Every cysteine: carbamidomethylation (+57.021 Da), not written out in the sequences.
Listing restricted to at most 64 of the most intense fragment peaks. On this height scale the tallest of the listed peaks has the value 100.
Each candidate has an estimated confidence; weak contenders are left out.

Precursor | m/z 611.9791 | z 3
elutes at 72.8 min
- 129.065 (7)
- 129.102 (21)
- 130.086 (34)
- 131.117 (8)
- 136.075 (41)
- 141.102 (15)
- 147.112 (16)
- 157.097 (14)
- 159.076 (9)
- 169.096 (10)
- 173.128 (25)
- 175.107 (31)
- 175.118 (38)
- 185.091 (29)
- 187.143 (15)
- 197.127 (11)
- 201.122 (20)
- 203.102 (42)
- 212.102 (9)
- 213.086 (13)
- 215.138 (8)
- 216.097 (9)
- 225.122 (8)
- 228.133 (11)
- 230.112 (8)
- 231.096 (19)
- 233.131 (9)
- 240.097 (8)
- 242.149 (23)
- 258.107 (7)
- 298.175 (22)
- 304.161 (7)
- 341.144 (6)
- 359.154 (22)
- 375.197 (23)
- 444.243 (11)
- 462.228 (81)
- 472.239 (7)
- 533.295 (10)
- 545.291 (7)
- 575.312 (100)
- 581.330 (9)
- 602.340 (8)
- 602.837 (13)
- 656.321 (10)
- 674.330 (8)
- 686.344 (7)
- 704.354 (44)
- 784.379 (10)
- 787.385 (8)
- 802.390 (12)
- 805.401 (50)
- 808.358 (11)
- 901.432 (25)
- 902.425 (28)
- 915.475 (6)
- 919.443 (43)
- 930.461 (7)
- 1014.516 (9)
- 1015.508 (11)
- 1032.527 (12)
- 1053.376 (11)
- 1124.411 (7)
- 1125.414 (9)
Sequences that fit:
- TTLQTEQLNTELSAER [99%]
Modifications: none; Molecular formula: C75H128N22O31; Calculated mass: 1832.9116 Da; Share of listed intensity explained: 77%; Bonds covered: 13 of 15; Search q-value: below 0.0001; Species: Sparus aurata; Measured neutral mass: 1832.915 Da
What each peak is: 159.076 (int SA); 173.128 (int LS-CO); 175.107 (a2+); 175.118 (y1+); 185.091 (b2-H2O+); 187.143 (int TL-CO); 197.127 (int TL-H2O); 201.122 (int LS); 203.102 (b2+); 212.102 (int QT-H2O); 213.086 (int TE-H2O); 215.138 (int TL); 216.097 (int NT); 228.133 (int LN); 230.112 (int QT); 231.096 (int TE); 240.097 (int EQ-H2O); 242.149 (int LQ); 258.107 (int EQ); 298.175 (b3-H2O+); 304.161 (y2+); 341.144 (int QTE-H2O); 359.154 (int QTE); 375.197 (y3+); 444.243 (b4+); 462.228 (y4+); 472.239 (int LQTE); 545.291 (b5+); 575.312 (y5+); 656.321 (b6-H2O+); 674.330 (b6+); 686.344 (y6-H2O+); 704.354 (y6+); 784.379 (b7-H2O+); 787.385 (y7-H2O+); 802.390 (b7+); 805.401 (y7+); 901.432 (y8-H2O+); 902.425 (y8-NH3+); 915.475 (b8+); 919.443 (y8+); 1014.516 (y9-H2O+); 1015.508 (y9-NH3+); 1032.527 (y9+)

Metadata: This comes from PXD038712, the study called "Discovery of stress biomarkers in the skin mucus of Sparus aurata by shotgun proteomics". Species of origin: Sparus aurata. Sample conditions: material: skin mucus; treatment: hypoxia. Enzymatic digestion was performed using trypsin. Instrument: Q Exactive.